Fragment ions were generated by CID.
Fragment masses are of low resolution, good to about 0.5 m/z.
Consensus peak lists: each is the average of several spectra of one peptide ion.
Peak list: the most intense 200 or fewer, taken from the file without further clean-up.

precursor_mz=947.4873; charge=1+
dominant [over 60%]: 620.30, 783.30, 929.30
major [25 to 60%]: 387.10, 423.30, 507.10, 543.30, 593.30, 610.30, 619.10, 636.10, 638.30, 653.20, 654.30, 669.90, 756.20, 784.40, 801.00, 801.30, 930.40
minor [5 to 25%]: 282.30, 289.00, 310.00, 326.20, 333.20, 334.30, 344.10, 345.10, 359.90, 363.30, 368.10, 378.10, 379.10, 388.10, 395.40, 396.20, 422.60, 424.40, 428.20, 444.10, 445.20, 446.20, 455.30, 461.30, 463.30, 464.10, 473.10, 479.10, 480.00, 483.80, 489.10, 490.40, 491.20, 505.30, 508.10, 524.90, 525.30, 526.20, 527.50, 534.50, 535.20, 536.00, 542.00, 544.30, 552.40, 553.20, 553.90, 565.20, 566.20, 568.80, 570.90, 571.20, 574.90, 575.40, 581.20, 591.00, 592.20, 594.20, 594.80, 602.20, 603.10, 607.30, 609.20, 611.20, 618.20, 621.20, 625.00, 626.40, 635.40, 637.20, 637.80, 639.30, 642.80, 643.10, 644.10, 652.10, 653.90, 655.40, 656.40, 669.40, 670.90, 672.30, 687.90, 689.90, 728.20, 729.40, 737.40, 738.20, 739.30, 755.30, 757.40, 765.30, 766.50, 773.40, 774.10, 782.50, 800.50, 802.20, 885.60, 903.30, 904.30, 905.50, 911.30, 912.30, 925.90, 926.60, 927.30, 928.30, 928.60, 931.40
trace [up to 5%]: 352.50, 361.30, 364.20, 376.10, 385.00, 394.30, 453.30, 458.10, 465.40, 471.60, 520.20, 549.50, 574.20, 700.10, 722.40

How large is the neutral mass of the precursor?
Mass (neutral) 946.480 Da, computed as (m/z − 1.00728) × 1.

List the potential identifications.
FFTELYK
Reliability: 99%

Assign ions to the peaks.
y3 423.30
y5 653.20
b3 396.20
b5 638.30
b6 801.30
b4-H2O 507.10
b5-H2O 620.30
b6-H2O 783.30
a3 368.10
a5 610.30
parent-H2O 929.30
y3 isotope 424.40
b4-H2O isotope 508.10
b5-H2O isotope 621.20
b5 isotope 639.30
b6-H2O isotope 784.40
b6 isotope 802.20

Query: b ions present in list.
b3, b5 and b6.